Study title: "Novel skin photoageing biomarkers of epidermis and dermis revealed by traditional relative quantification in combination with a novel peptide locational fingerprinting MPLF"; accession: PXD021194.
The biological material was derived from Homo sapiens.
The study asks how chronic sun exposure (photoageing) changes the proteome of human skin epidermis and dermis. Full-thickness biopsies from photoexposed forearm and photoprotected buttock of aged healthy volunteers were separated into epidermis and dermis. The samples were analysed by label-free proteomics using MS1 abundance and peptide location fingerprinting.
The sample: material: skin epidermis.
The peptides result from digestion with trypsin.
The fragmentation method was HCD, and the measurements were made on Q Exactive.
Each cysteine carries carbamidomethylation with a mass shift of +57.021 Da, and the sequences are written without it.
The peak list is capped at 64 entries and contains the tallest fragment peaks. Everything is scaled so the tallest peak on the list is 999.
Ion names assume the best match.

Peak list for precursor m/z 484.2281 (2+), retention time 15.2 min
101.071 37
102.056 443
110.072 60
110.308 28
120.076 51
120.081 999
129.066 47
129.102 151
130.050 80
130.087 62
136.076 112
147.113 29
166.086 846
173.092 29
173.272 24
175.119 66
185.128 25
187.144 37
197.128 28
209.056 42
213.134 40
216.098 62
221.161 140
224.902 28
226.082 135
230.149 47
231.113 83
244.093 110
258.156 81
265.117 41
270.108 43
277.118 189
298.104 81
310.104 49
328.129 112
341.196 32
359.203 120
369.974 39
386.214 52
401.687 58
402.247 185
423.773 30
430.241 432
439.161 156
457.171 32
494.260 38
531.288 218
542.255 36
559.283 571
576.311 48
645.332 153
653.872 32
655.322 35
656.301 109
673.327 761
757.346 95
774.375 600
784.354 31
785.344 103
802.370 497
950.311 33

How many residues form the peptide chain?
8 residues.

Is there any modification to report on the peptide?
No, there is none to report.

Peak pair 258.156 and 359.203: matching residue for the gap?
The interval measures 101.047 and matches threonine (T), residue mass 101.048.

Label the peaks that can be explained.
imm E	102.06
imm F	120.08
y1	166.09
int TA	173.09
int EN-CO	216.10
int EN-H2O	226.08
int EN	244.09
b2	258.16
y2-H2O	277.12
b3-H2O	341.20
b3	359.20
b7(2+)	401.69
a4	402.25
b4	430.24
a5	531.29
b5-NH3	542.26
b5	559.28
a6	645.33
b6-H2O	655.32
b6-NH3	656.30
b6	673.33
a7	774.38
b7-H2O	784.35
b7-NH3	785.34
b7	802.37

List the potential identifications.
1. RTTAENEF, probability 0.99

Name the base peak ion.
The signal at m/z 120.081 is annotated imm F: the immonium ion of phenylalanine.

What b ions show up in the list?
b2, b3, b4, b5, b6 and b7.